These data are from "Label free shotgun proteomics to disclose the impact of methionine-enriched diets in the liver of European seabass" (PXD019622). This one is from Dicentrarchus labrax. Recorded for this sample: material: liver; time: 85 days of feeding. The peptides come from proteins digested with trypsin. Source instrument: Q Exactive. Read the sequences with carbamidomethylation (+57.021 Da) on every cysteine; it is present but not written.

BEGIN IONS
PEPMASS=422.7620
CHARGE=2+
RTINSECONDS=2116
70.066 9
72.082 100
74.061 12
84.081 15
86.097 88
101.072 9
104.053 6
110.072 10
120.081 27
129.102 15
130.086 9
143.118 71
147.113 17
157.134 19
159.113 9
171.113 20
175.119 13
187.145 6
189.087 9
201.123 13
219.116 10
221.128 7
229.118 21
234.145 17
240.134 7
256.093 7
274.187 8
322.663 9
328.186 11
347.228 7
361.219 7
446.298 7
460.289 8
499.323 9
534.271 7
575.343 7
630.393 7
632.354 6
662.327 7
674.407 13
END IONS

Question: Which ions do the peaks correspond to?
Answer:
72.08: imm(V)
84.08: imm(K-17)
86.10: imm(L/I)
129.10: y1-18
130.09: y1-17
143.12: a2
147.11: y1
171.11: b2
201.12: internal IS
229.12: internal VE
234.15: y2
328.19: internal VVE
347.23: y3
446.30: y4
575.34: y5
674.41: y6

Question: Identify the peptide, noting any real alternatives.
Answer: AVVEVISK [very strong]

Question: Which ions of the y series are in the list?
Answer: y1, y2, y3, y4, y5 and y6.

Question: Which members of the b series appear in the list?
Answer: b2.

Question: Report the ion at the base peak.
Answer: Ion: imm(V). m/z: 72.082. Corresponds to the immonium ion of valine.